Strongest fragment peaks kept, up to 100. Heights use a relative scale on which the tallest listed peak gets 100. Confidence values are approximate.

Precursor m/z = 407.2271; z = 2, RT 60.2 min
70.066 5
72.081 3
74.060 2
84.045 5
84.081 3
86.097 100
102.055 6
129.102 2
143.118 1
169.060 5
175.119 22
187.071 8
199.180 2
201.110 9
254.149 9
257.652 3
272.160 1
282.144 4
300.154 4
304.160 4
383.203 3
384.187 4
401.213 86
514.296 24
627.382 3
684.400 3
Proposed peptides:
1) EGILPER: very strong, 99%
Modifications: none
Elemental formula: C35H60N10O12
Calculated monoisotopic mass: 812.4392 Da
Cleavages seen: 6 of 6
Residues the ladder does not order: none
Fragment assignments: 175.119 [y1]; 304.160 [y2]; 401.213 [y3]; 514.296 [y4]; 257.652 [y4^2]; 627.382 [y5]; 684.400 [y6]; 187.071 [b2]; 300.154 [b3]; 383.203 [y3-18]; 384.187 [y3-17]; 169.060 [b2-18]; 282.144 [b3-18]; 102.055 [a1]; 272.160 [a3]; 70.066 [imm P]; 84.045 [imm E-18]; 86.097 [imm L/I]

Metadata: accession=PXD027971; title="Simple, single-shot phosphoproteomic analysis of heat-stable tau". The study's record names Macaca mulatta and Rattus norvegicus. Conditions of this sample: material: dorsolateral prefrontal cortex; time: 15.5 years of age; age group: young; extract: heat-stable fraction, total lysate (unenriched). Proteins were proteolysed with trypsin. These spectra were measured on Q Exactive.